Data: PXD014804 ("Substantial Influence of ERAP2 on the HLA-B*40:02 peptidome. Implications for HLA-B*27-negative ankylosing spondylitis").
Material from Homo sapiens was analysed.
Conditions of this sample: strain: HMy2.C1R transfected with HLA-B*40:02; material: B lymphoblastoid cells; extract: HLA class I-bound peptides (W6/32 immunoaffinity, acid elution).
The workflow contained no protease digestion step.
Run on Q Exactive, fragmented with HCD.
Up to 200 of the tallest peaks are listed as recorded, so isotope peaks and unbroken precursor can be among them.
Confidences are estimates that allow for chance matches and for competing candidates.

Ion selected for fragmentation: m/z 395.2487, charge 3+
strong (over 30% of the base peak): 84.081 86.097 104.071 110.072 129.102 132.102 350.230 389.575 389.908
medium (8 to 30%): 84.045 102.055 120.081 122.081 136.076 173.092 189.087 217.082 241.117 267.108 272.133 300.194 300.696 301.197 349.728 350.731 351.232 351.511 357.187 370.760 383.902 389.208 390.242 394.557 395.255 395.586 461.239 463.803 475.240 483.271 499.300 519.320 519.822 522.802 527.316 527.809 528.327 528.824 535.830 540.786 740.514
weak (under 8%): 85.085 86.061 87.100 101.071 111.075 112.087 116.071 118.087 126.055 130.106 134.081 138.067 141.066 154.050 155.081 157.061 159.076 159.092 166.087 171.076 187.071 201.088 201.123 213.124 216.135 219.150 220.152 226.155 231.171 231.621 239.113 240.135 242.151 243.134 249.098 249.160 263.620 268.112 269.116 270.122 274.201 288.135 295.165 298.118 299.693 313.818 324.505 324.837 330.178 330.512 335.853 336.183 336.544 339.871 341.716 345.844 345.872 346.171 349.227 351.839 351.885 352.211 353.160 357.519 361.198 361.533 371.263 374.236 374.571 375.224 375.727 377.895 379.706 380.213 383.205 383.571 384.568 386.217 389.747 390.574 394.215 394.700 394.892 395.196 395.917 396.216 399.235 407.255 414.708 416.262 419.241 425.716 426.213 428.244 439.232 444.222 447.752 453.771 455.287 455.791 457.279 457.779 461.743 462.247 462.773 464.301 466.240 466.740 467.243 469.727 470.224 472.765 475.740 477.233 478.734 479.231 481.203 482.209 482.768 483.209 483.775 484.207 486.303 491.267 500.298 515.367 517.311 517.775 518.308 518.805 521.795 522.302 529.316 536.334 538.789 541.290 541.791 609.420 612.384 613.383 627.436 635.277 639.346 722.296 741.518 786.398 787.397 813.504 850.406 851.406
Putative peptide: KEWPKRKVL - 0.99
Monoisotopic mass: 1182.7237 Da
Error: +0.5 ppm
Intensity explained: 34%
Bonds covered: 6 of 8
Protein's organism: Homo sapiens
Neutral mass: 1182.724 Da
Peak assignments:
| m/z | ion |
|---|---|
| 132.102 | y1 |
| 231.171 | y2 |
| 515.367 | y4 |
| 740.514 | y6 |
| 370.760 | y6++ |
| 463.803 | y7++ |
| 528.327 | y8++ |
| 444.222 | b3 |
| 455.287 | y7-NH3++ |
| 519.320 | y8-H2O++ |
| 240.135 | b2-H2O |
| 241.117 | b2-NH3 |
| 518.308 | b8-NH3++ |
| 389.575 | parent-NH3+++ |
| 609.420 | internal PKRKV |
| 84.045 | imm. E-H2O |
| 84.081 | imm. K-NH3 |
| 86.097 | imm. L/I |
| 102.055 | imm. E |
| 112.087 | imm. R-NH3 |
| 159.092 | imm. W |
| 85.085 | imm. K-NH3 iso1 |
| 87.100 | imm. L/I iso1 |
| 371.263 | y6++ iso1 |
| 389.908 | parent-NH3+++ iso1 |
| 390.242 | parent-NH3+++ iso2 |
| 390.574 | parent-NH3+++ iso3 |
| 455.791 | y7-NH3++ iso1 |
| 464.301 | y7++ iso1 |
| 518.805 | b8-NH3++ iso1 |
| 519.822 | y8-H2O++ iso1 |
| 528.824 | y8++ iso1 |
| 741.518 | y6 iso1 |